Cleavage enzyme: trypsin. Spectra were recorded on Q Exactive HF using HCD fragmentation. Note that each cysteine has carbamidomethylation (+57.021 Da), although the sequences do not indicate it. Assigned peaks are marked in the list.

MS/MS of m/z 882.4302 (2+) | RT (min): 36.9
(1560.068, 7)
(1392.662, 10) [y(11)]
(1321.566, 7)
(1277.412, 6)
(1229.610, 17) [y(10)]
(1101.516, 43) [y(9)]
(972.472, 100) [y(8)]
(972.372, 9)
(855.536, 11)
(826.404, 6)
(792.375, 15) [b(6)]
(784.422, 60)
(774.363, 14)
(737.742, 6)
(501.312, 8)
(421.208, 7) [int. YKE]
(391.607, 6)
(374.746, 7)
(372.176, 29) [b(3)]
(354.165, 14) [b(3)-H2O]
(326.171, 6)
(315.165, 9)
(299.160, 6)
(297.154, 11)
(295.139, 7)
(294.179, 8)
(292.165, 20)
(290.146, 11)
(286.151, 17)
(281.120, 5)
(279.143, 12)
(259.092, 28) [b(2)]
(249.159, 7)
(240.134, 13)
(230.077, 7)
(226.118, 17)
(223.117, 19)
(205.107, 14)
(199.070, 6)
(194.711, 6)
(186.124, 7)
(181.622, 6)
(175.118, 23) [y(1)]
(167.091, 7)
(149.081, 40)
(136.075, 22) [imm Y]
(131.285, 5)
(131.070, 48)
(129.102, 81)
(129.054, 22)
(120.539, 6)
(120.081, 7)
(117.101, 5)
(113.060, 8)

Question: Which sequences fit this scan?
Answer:
  EELYKEPTNEELNR (high)